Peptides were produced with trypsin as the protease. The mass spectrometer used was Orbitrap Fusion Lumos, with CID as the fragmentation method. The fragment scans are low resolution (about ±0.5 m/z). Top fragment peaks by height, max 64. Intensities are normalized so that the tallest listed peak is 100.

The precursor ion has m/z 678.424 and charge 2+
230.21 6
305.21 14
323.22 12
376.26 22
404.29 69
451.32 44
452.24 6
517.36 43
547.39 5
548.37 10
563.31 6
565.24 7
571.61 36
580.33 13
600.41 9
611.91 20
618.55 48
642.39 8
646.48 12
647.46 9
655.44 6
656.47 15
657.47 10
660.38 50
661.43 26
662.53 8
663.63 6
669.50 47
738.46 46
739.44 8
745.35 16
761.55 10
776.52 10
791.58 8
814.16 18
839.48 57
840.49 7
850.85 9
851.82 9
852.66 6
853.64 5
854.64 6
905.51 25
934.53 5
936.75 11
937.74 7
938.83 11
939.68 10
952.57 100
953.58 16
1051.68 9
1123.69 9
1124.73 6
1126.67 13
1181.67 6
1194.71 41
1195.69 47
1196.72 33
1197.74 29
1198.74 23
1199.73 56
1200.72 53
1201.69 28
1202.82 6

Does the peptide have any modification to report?
Yes, the peptide is modified: a TMTpro tag on the N-terminus and a TMTpro tag on K7.

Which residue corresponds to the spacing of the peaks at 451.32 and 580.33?
Gap 129.01: glutamate (E), residue mass 129.04.

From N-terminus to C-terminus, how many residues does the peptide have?
Peptide length = 7 residues.

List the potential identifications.
  [+304.2071]-VLTGTEK[+304.2071], strong

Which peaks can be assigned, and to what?
376.26 a1; 404.29 b1; 451.32 y1; 452.24 y1 iso1; 517.36 b2; 563.31 y2-NH3; 580.33 y2; 600.41 b3-H2O; 618.55 b3; 669.50 prec-H2O++; 738.46 y4; 739.44 y4 iso1; 776.52 b5; 839.48 y5; 840.49 y5 iso1; 905.51 b6; 934.53 y6-H2O; 952.57 y6; 953.58 y6 iso1